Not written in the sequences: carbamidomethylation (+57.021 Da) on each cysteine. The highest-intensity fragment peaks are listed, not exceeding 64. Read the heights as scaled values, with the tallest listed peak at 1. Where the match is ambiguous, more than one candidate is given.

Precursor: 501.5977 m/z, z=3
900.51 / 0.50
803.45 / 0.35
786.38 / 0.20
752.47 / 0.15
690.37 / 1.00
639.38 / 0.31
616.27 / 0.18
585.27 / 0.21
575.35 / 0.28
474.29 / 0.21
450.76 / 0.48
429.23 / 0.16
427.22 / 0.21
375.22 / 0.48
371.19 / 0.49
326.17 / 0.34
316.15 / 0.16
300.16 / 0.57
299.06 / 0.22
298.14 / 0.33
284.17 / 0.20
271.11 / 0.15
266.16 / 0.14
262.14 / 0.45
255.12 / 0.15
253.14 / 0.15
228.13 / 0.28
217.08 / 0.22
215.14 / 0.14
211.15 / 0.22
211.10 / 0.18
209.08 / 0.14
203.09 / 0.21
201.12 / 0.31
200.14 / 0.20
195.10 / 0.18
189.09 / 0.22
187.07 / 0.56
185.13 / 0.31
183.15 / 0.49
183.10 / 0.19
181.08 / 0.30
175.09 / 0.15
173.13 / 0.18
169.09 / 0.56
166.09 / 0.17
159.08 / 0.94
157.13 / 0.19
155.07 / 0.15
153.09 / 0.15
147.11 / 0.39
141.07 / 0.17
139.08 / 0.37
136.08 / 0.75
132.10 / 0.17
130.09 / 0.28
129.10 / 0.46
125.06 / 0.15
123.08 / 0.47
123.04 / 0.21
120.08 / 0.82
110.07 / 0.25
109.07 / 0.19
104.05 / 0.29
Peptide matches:
#1 DALAMTPIDTVLDK [almost certain, 99%]
Backbone bonds with an ion: 10 of 13
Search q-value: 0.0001
Source protein: pyruvate dehydrogenase (NADP(+)) (GL50803_00114609, E2RTZ1)
Stretches of unproven order: D1-A2, M5-T6, D9-T10
Annotation: y6 (690.37); a2 (159.08); b3 (300.16); b2 (187.07); y8 (900.51); b4 (371.19); y8++ (450.76); y3 (375.22); y1-H2O (129.10); y2 (262.14); y1 (147.11); y7 (803.45); internal-PID (326.17); internal-DTV-H2O (298.14); immonium M (104.05); y1-NH3 (130.09); internal-TPID (427.22); y4 (474.29); b6-H2O (585.27); internal-IDTV (429.23); internal-DTV (316.15)

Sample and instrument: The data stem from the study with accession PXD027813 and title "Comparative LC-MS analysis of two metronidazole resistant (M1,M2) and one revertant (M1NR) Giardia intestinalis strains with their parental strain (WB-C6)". The sample was taken from Giardia lamblia ATCC 50803. Trophozoites grown to 80% confluence in TYI-S-33, PBS-washed pellets lysed in octyl glucopyranoside/6 M urea, reduced, alkylated, on-filter trypsin digest; label-free 150 min C18 reversed-phase gradient on Q Exactive Plus Orbitrap. The peptides result from digestion with trypsin. Peptides were fragmented with HCD and the spectra were recorded on Q Exactive Plus.